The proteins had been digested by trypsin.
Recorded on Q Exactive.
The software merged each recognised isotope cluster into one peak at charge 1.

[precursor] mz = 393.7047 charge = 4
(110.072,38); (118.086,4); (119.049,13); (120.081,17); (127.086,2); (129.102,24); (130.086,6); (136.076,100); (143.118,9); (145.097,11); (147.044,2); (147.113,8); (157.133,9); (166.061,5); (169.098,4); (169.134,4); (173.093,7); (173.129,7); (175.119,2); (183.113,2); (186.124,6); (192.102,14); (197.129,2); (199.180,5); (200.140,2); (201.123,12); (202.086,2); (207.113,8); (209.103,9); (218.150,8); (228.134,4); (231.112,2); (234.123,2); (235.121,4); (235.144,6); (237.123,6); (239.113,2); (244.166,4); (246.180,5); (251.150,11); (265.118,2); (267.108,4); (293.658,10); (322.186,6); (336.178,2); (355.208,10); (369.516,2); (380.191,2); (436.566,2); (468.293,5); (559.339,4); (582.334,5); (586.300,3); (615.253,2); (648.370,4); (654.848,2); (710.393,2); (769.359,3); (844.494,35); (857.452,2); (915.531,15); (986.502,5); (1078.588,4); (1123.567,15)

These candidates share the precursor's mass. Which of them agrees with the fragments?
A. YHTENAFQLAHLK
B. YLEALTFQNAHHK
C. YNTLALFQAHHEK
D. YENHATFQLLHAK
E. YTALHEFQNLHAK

E, that is, YTALHEFQNLHAK. Matched fragment ions of the b and y series: 2 for A, 1 for B, 2 for C, 5 for D and 13 for E.

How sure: 99%
Explained peaks:
imm H	110.072
imm F	120.081
y1-H2O	129.102
y1-NH3	130.086
imm Y	136.076
internal TA-CO	145.097
y1	147.113
internal TA	173.093
y2-H2O	200.140
y2-NH3	201.123
internal HA	209.103
y2	218.150
internal NL	228.134
a2	237.123
internal HE-CO	239.113
internal LH	251.150
b2	265.118
internal HE	267.108
b5²⁺	293.658
internal ALH	322.186
y3	355.208
internal LHE	380.191
y11³⁺	436.566
y4	468.293
y5	582.334
b5	586.300
y6	710.393
y7	857.452
y8	986.502
y9	1123.567